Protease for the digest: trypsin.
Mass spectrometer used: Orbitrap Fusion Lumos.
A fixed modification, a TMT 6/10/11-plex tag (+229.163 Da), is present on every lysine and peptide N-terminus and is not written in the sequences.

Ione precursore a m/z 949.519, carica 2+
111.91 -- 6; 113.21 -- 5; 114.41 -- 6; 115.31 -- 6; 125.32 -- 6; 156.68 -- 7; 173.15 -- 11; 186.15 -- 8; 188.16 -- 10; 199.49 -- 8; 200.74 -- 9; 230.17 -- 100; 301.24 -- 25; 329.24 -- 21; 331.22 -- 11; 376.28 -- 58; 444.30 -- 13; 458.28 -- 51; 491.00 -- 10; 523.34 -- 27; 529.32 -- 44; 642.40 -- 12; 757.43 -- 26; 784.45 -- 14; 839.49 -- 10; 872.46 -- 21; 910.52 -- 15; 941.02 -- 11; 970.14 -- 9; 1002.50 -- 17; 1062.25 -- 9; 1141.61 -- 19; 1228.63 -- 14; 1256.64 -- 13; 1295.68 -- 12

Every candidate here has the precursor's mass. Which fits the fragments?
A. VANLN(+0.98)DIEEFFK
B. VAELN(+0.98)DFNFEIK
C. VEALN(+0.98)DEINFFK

Option: C; peptide: VEALN(+0.98)DEINFFK. Matches among the b and y ions: 4 for A, 8 for B and 12 for C.

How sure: almost certain
Annotation: 230.17 = tag ion | 301.24 = a1 | 329.24 = b1 | 376.28 = y1 | 458.28 = b2 | 523.34 = y2 | 529.32 = b3 | 642.40 = b4 | 757.43 = b5 | 784.45 = y4 | 872.46 = b6 | 1141.61 = y7 | 1228.63 = b9 | 1256.64 = y8